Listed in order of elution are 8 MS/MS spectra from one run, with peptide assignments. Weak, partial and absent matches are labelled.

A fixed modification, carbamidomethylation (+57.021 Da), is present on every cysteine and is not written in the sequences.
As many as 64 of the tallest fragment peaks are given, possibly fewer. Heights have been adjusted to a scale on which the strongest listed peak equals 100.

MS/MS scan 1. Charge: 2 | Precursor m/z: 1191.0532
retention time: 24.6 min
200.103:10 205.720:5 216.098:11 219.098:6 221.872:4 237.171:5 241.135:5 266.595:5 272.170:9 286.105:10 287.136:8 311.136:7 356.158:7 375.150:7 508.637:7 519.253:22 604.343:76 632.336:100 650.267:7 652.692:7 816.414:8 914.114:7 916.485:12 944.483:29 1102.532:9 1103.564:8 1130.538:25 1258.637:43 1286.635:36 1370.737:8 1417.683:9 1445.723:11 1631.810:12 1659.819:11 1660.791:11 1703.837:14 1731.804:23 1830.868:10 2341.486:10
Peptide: RTSSSLPSQGEGVSASQAQSSEAE selected as M+1 - 0.80; RTSSSLPSQGEGVSASQ[+0.9840]AQSSEAE - 0.10
Either deamidation, or the instrument picked a heavier isotope.
Protein match: Uncharacterized protein (LMXM_04_0050, E9AJY9)
Measured neutral mass: 2380.092 Da (M+1 peak)
Peak assignments, taking the likeliest candidate: 219.098 = y2, 650.267 = y6, 519.253 = b5, 632.336 = b6, 816.414 = b8, 944.483 = b9, 1130.538 = b11, 1286.635 = b13, 1659.819 = b17, 604.343 = a6, 916.485 = a9, 1258.637 = a13, 1631.810 = a17, 287.136 = int(ASQ), 375.150 = int(SSEA)

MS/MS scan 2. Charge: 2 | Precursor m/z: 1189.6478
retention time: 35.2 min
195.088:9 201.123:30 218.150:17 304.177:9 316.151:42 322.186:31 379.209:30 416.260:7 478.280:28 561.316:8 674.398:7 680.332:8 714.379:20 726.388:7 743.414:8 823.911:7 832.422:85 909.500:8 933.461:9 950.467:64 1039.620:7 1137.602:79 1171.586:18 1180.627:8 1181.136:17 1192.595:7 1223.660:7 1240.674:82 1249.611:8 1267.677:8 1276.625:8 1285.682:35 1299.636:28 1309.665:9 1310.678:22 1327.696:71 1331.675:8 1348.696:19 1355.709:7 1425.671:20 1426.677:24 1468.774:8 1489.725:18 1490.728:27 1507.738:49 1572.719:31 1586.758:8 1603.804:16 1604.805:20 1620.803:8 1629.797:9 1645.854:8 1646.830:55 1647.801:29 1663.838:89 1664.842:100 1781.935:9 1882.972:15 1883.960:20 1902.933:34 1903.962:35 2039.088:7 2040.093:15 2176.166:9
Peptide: ALHGVTSSRLDQQQLQQAAAVR selected as M+1 - 0.90
Calculated monoisotopic mass: 2376.2622 Da
Protein match: Uncharacterized protein (LMXM_11_0890, E9ANN3)
Measured neutral mass: 2377.281 Da (M+1 peak)
Peak assignments: 416.260 = y4, 743.414 = y7, 1240.674 = y11, 1355.709 = y12, 1468.774 = y13, 322.186 = b3, 379.209 = b4, 478.280 = b5, 909.500 = b9, 1137.602 = b11, 726.388 = y7-NH3, 1223.660 = y11-NH3, 1781.935 = y16-NH3, 1882.972 = y17-NH3, 2039.088 = y19-NH3, 304.177 = b3-H2O, 561.316 = b6-H2O, 1180.627 = precursor-NH3++, 1181.136 = precursor-NH3++ 13C, 1883.960 = y17-NH3 13C, 2040.093 = y19-NH3 13C

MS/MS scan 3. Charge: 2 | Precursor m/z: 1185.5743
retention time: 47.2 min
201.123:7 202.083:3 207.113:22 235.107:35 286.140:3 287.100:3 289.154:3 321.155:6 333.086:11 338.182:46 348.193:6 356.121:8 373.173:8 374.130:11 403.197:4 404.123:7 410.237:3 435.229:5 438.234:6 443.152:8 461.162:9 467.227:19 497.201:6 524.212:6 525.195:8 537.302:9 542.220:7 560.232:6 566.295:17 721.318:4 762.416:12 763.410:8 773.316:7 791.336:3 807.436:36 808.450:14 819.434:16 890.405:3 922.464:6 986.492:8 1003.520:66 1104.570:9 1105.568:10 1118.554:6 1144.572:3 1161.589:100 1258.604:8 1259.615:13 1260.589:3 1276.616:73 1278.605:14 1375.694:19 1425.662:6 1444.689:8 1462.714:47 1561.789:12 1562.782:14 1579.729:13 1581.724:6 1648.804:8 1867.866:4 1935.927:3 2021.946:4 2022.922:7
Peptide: AYISGDNSVSVN[+0.9840]GTPSGPVVEYR selected as M+1 - 0.90
Calculated monoisotopic mass: 2368.1183 Da
Protein match: EF-hand domain-containing protein (LMXM_11_0810, E9ANM5)
Measured neutral mass: 2369.134 Da (M+1 peak)
Peak assignments: 338.182 = y2, 467.227 = y3, 566.295 = y4, 762.416 = y6, 819.434 = y7, 1003.520 = y9, 1104.570 = y10, 1161.589 = y11, 1276.616 = y12, 1375.694 = y13, 1462.714 = y14, 1561.789 = y15, 1648.804 = y16, 2021.946 = y20, 235.107 = b2, 348.193 = b3, 435.229 = b4, 721.318 = b7, 321.155 = y2-NH3, 986.492 = y9-NH3, 1144.572 = y11-NH3, 1258.604 = y12-H2O, 1444.689 = y14-H2O, 890.405 = b9-NH3, 207.113 = a2, 201.123 = int(IS), 202.083 = int(NS), 286.140 = int(TPS), 287.100 = int(GDN), 373.173 = int(ISGD), 374.130 = int(SGDN), 438.234 = int(PSGPV), 537.302 = int(PSGPVV), 1105.568 = y10 13C, 1259.615 = y12-H2O 13C, 1562.782 = y15 13C

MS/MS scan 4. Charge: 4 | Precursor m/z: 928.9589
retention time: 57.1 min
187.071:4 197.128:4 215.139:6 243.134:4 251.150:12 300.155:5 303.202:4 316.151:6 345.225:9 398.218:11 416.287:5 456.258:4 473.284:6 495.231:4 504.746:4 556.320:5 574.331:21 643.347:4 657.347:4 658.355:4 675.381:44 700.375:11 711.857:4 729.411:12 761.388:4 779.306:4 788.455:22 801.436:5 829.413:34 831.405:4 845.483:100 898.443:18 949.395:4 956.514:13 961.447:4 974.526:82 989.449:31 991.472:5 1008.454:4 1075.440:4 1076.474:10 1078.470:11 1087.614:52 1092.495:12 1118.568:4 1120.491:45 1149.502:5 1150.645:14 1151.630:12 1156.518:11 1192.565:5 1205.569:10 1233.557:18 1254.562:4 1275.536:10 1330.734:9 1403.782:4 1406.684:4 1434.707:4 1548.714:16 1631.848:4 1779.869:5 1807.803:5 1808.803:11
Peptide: RLTANSGECMITVDMQHHSAAAGSVIEGLTTQGLR selected as M+1 - 0.90; RLTANSGECMITVDMQ[+0.9840]HHSAAAGSVIEGLTTQGLR - 0.10
Either deamidation, or the instrument picked a heavier isotope.
Calculated monoisotopic mass: 3710.7927 Da
Protein match: Nucleoside diphosphate kinase (LMXM_34_3870, E9B6R5)
Measured neutral mass: 3711.806 Da (M+1 peak)
Peak assignments, taking the likeliest candidate: 345.225 = y3, 473.284 = y4, 574.331 = y5, 675.381 = y6, 788.455 = y7, 845.483 = y8, 974.526 = y9, 1087.614 = y10, 1330.734 = y13, 556.320 = b5, 643.347 = b6, 700.375 = b7, 829.413 = b8, 989.449 = b9, 495.231 = b9++, 1120.491 = b10, 1548.714 = b14, 1807.803 = b16, 456.258 = y4-NH3, 658.355 = y6-NH3, 956.514 = y9-H2O, 1076.474 = b19-NH3++, 1254.562 = b24-H2O++, 961.447 = a9, 1092.495 = a10, 187.071 = int(GE), 197.128 = int(LT-H2O), 215.139 = int(LT), 243.134 = int(IE), 300.155 = int(IEG), 316.151 = int(TVD), 1808.803 = b16 13C

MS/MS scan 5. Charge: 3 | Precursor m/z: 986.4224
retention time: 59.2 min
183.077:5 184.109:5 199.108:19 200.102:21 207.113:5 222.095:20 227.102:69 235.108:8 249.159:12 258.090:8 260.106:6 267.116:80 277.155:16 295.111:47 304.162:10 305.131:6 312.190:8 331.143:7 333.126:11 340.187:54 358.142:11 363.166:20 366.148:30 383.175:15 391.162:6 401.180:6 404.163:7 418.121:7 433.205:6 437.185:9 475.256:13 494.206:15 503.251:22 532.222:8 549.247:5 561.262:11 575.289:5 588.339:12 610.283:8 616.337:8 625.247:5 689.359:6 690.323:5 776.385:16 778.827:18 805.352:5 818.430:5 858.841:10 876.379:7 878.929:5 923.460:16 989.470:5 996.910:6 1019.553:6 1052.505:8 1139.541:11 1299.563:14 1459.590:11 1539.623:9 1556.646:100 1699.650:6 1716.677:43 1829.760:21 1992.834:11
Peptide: MYAQMPEIYLCPCCSEFSKQEER selected as M+1 - 0.99
Calculated monoisotopic mass: 2955.2370 Da
Protein match: C2 domain-containing protein (LMXM_14_1440, E9APZ2)
Measured neutral mass: 2956.245 Da (M+1 peak)
Peak assignments: 304.162 = y2, 433.205 = y3, 561.262 = y4, 689.359 = y5, 776.385 = y6, 923.460 = y7, 1052.505 = y8, 1139.541 = y9, 1299.563 = y10, 1459.590 = y11, 1556.646 = y12, 778.827 = y12++, 1716.677 = y13, 858.841 = y13++, 1829.760 = y14, 1992.834 = y15, 996.910 = y15++, 295.111 = b2, 366.148 = b3, 494.206 = b4, 625.247 = b5, 1539.623 = y12-NH3, 1699.650 = y13-NH3, 267.116 = a2, 199.108 = int(PE-CO), 200.102 = int(AQ), 207.113 = int(YA-CO), 227.102 = int(PE), 235.108 = int(YA), 249.159 = int(IY-CO), 258.090 = int(CP), 260.106 = int(QM), 277.155 = int(IY), 331.143 = int(AQM), 340.187 = int(PEI), 358.142 = int(MPE), 363.166 = int(YAQ), 418.121 = int(CPC), 437.185 = int(YLC), 503.251 = int(PEIY), 616.337 = int(PEIYL)

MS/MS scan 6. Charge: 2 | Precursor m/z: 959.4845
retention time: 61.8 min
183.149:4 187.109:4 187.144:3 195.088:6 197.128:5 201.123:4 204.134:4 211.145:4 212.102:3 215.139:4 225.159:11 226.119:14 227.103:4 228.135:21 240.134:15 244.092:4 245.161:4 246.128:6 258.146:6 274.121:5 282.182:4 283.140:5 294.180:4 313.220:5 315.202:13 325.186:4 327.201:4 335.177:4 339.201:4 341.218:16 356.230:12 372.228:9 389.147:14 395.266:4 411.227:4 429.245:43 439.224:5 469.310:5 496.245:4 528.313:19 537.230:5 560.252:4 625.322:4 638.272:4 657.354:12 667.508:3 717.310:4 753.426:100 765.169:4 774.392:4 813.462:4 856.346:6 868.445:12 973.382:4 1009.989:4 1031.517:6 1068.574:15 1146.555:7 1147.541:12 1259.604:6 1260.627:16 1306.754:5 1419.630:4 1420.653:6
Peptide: GVLGGLCLDYDPQVGGPAK selected as M+2 - 0.99
Calculated monoisotopic mass: 1914.9509 Da
Protein match: Dynein (LMXM_31_1060, E9B2N1)
Measured neutral mass: 1916.954 Da (M+2 peak)
Peak assignments: 315.202 = y3, 372.228 = y4, 429.245 = y5, 528.313 = y6, 753.426 = y8, 868.445 = y9, 1031.517 = y10, 1146.555 = y11, 1259.604 = y12, 1419.630 = y13, 327.201 = b4, 201.123 = y2-NH3, 212.102 = int(GGP), 226.119 = int(PQ), 228.135 = int(QV), 246.128 = int(LC-CO), 274.121 = int(LC), 283.140 = int(GGPA), 325.186 = int(PQV), 341.218 = int(LGGL), 389.147 = int(CLD)

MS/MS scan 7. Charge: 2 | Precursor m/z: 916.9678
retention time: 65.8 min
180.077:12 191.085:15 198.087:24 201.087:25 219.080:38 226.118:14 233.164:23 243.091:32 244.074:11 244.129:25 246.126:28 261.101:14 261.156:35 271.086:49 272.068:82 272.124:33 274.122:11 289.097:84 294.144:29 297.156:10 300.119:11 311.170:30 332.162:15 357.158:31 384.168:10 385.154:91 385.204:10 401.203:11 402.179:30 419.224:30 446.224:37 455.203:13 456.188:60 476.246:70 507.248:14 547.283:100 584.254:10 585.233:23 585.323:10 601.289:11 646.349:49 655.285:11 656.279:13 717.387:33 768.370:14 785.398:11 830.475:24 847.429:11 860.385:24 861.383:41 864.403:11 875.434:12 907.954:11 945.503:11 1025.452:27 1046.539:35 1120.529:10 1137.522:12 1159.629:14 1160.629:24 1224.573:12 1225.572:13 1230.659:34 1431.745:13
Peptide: QCIAEALTDLAVAGSANK selected as M+1 - 0.99
Calculated monoisotopic mass: 1830.9146 Da
Protein match: Dynein heavy chain (LMXM_28_2880, E9B0B0)
Measured neutral mass: 1831.921 Da (M+1 peak)
Peak assignments: 261.156 = y2, 419.224 = y4, 476.246 = y5, 547.283 = y6, 646.349 = y7, 717.387 = y8, 830.475 = y9, 945.503 = y10, 1046.539 = y11, 1159.629 = y12, 1230.659 = y13, 289.097 = b2, 402.179 = b3, 244.129 = y2-NH3, 271.086 = b2-H2O, 272.068 = b2-NH3, 384.168 = b3-H2O, 385.154 = b3-NH3, 455.203 = b4-H2O, 456.188 = b4-NH3, 584.254 = b5-H2O, 585.233 = b5-NH3, 655.285 = b6-H2O, 656.279 = b6-NH3, 768.370 = b7-H2O, 261.101 = a2, 907.954 = precursor-NH3++, 201.087 = int(AE), 246.126 = int(CI-CO), 272.124 = int(AEA), 274.122 = int(CI), 401.203 = int(ALTD), 1160.629 = y12 13C

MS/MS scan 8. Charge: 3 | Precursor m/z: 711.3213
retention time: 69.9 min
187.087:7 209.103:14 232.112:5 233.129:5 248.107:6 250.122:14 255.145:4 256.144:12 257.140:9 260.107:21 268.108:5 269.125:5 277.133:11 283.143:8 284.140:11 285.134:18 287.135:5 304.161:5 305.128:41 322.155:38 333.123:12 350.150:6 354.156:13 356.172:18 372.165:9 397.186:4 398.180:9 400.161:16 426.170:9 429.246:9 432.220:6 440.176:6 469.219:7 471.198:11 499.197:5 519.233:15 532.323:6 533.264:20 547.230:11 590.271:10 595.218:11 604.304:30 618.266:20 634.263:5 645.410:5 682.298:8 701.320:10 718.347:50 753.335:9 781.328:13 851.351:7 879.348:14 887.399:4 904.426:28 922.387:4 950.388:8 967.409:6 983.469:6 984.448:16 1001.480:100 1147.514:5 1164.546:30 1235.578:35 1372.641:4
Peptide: WYFDFHAYPWNATQER selected as M+1 - 0.99
Calculated monoisotopic mass: 2129.9384 Da
Protein match: Letm1 RBD domain-containing protein (LMXM_21_1555, E9AVE2)
Measured neutral mass: 2130.942 Da (M+1 peak)
Peak assignments: 304.161 = y2, 432.220 = y3, 533.264 = y4, 604.304 = y5, 718.347 = y6, 904.426 = y7, 1001.480 = y8, 1164.546 = y9, 1235.578 = y10, 1372.641 = y11, 350.150 = b2, 967.409 = b7, 287.135 = y2-NH3, 701.320 = y6-NH3, 887.399 = y7-NH3, 983.469 = y8-H2O, 984.448 = y8-NH3, 1147.514 = y9-NH3, 322.155 = a2, 469.219 = a3, 209.103 = int(HA), 256.144 = int(PW-CO), 257.140 = int(FH-CO), 284.140 = int(PW), 285.134 = int(FH), 356.172 = int(FHA), 372.165 = int(HAY), 398.180 = int(PWN), 400.161 = int(DFH), 471.198 = int(DFHA), 519.233 = int(FHAY), 547.230 = int(FDFH)

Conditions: The biological source of the sample is Leishmania mexicana MHOM/GT/2001/U1103. Experimental condition: strain: MHOM/GT/2001/U1103 Cas9 T7; material: flagellar skeletons (axonemes) of promastigotes; genotype: parental (Cas9 T7); extract: detergent- and salt-insoluble flagellar skeleton fraction. Protease for the digest: trypsin. The peptide ions were fragmented by HCD; the mass spectrometer was Q Exactive.